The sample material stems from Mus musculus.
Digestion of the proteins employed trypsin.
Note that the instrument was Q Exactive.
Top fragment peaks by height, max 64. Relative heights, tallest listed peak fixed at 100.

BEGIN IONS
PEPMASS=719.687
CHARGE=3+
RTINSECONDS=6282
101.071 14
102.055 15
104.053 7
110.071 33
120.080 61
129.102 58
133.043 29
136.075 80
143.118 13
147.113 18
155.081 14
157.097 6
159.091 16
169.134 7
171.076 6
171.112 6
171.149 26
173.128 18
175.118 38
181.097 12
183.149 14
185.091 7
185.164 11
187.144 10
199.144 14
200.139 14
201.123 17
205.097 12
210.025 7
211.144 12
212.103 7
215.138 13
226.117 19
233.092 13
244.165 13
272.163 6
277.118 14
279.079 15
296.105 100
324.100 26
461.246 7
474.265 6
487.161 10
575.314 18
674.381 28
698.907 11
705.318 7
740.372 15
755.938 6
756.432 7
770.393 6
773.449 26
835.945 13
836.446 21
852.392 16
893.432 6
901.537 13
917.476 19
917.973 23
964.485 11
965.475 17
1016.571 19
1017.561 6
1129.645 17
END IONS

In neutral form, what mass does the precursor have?
2156.039 Da, obtained as 3 × (m/z − 1.00728).

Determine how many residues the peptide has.
Residue count: 18.

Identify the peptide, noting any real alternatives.
C[Carbamidomethyl]YYC[Carbamidomethyl]NGPILDKVVTALDR
Probability: 99%
Next best: none close

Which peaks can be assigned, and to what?
a1 at 133.043; Y immonium at 136.075; internal-GP at 155.081; internal-VV-CO at 171.149; internal-VT-CO at 173.128; y1 at 175.118; internal-PI-CO at 183.149; internal-VV at 199.144; internal-VT at 201.123; internal-PI at 211.144; a2 at 296.105; b2 at 324.100; y4 at 474.265; b3 at 487.161; y5 at 575.314; y6 at 674.381; y13^2 at 698.907; y14^2 at 755.938; y7 at 773.449; y15^2 at 835.945; y15^2+i at 836.446; y8 at 901.537; y16^2 at 917.476; y16^2+i at 917.973; y9 at 1016.571; y10 at 1129.645

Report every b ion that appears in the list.
b2 and b3.

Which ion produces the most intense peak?
That's a2 at m/z 296.105, in other words the first 2 residues (CY), charge 1+, minus CO.

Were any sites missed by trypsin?
The sequence shows 1: after K11.

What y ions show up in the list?
y1, y4, y5, y6, y7, y8, y9, y10, y13, y14, y15 and y16.